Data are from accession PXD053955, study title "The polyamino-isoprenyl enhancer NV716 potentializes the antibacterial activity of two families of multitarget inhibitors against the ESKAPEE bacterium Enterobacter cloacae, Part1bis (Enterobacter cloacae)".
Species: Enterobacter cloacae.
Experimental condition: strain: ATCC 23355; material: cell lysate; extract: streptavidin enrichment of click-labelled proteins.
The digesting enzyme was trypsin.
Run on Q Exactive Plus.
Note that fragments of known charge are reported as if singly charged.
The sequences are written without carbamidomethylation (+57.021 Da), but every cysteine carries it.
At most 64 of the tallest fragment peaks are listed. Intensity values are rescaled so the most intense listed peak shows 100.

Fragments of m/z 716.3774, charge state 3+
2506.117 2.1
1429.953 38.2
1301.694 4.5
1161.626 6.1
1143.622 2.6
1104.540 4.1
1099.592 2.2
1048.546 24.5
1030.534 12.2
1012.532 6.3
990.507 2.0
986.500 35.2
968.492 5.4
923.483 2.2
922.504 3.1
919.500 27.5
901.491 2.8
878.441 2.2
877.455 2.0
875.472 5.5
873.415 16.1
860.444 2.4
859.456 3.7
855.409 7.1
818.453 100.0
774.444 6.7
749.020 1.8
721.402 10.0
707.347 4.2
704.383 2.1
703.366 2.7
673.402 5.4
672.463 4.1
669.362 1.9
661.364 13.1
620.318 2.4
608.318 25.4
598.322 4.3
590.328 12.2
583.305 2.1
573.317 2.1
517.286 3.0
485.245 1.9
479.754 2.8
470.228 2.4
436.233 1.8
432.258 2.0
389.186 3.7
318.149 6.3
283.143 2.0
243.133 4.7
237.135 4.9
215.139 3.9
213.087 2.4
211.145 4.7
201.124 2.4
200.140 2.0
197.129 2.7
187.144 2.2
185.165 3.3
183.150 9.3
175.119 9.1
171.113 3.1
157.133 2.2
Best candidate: GLM[Oxidation]AKPDGSIIETPITANFR
Certainty: 99%
Modifications: oxidation on M3 | Calculated mass: 2146.1092 Da | Precursor mass error: +0.5 ppm | Matched intensity: 69% | Backbone bonds with an ion: 13 of 19 | Source protein: DNA-directed RNA polymerase subunit beta' (rpoC, A0A7H8UAG5) | Organism: Enterobacter cloacae | Order not shown by the fragments: G1-L2, P6-S9, T16-A17, N18-F19
Assigned peaks: 175.119 is y1 +R | 436.233 is y3 +NF | 608.318 is y5 +TA | 721.402 is y6 +I | 818.453 is y7 +P | 919.500 is y8 +T | 1048.546 is y9 +E | 1161.626 is y10 +I | 171.113 is b2 +GL | 318.149 is b3 +M[Oxidation] | 389.186 is b4 +A | 517.286 is b5 +K | 873.415 is b9 | 986.500 is b10 +I | 1099.592 is b11 +I | 901.491 is y8-H2O | 1030.534 is y9-H2O | 1143.622 is y10-H2O | 855.409 is b9-H2O | 922.504 is b10-CH4SO | 968.492 is b10-H2O | 485.245 is b10-NH3++ | 183.150 is int(PI-CO) | 187.144 is int(IT-CO) | 197.129 is int(IT-H2O) | 200.140 is int(AK) | 201.124 is int(SI) | 211.145 is int(PI) | 213.087 is int(PD) | 215.139 is int(IT) | 243.133 is int(IE) | 470.228 is int(PDGSI)